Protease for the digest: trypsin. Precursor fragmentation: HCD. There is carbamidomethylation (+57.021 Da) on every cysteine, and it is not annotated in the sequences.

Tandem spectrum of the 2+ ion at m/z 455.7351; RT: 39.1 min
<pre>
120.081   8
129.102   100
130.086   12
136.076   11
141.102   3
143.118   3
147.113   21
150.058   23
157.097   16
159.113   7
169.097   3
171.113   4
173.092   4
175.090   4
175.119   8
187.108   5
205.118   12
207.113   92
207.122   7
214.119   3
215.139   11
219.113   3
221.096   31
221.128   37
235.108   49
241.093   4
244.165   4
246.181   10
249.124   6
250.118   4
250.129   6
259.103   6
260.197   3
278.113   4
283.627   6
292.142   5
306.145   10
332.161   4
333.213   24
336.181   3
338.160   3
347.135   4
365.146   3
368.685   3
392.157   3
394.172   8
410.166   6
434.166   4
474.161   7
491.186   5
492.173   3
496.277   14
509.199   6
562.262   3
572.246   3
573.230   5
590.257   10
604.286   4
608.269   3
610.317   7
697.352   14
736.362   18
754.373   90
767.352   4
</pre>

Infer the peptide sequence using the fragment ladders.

A neutral mass of 909.456 Da follows from the precursor at m/z 455.7351 with charge 2+.

y series, read from the C-terminus, starting from water plus a proton (19.018):
y1 147.113: +128.095 = K
y2 246.181: +99.068 = V
y3 333.213: +87.032 = S
y4 496.277: +163.064 = Y
y5 610.317: +114.040 = N
y6 697.352: +87.035 = S
y7 754.373: +57.021 = G
How far from the last y ion to MH+? 156.09 = possibly R, or G + V (order not shown)

b series, N-terminal residue first, counted from a proton (1.007):
b ion 157.097: +156.090 = possibly R, or G + V (order not shown)
b ion 214.119: +57.022 = G

The steps fix [gap 156.090]GSNYSVK, where a mass stands for residues that they leave open.

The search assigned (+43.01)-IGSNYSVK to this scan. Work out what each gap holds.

The gap of 156.090 is (+43.01)-I, calculated 156.090.
Its calculated mass is 909.456 Da, and the precursor gives 909.456.

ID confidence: 99%
Explained peaks:
m/z 147.113: y1
m/z 246.181: y2
m/z 333.213: y3
m/z 496.277: y4
m/z 610.317: y5
m/z 697.352: y6
m/z 754.373: y7
m/z 157.097: b1
m/z 214.119: b2
m/z 130.086: y1-NH3
m/z 736.362: y7-H2O
m/z 368.685: y7-H2O++
m/z 129.102: a1
m/z 159.113: internal SV-CO
m/z 169.097: internal SV-H2O
m/z 187.108: internal SV
m/z 241.093: internal GSN-H2O
m/z 250.118: internal NY-CO
m/z 259.103: internal GSN
m/z 278.113: internal NY
m/z 347.135: internal SNY-H2O
m/z 365.146: internal SNY
m/z 136.076: imm(Y)